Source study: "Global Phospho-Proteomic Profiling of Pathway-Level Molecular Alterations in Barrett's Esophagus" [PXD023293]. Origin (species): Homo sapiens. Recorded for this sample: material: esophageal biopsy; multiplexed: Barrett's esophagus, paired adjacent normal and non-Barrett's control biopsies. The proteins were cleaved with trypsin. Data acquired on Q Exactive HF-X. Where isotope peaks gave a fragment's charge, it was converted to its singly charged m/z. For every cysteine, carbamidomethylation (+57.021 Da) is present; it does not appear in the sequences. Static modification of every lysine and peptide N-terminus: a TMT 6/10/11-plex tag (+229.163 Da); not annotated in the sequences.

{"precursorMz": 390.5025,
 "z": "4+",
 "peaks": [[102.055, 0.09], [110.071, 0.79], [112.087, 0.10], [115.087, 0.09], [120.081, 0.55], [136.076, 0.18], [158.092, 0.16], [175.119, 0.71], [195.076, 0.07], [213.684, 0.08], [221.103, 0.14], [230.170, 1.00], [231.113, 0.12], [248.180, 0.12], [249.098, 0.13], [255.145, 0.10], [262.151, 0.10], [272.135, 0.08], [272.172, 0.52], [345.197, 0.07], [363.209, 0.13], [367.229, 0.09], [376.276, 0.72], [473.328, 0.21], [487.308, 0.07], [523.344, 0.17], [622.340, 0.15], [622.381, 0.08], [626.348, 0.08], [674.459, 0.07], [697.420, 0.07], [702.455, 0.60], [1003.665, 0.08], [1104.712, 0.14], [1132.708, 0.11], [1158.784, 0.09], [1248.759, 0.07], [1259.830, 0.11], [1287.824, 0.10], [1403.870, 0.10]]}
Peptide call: DKVKEPR - firm, 99%
Molecular formula: C61[13C]12H126N15[15N]3O18
Calculated monoisotopic mass: 1557.9811 Da
Precursor mass error: -0.1 ppm
Share of listed intensity explained: 44%
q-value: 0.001
Stretches of unproven order: V3-K4
Interpreted peaks: 102.055 imm E; 112.087 imm R-NH3; 158.092 y1-NH3; 175.119 y1; 230.170 tag ion; 255.145 y2-NH3; 272.172 y2; 345.197 b1; 674.459 a2; 702.455 b2; 1158.784 b4; 1259.830 a5; 1287.824 b5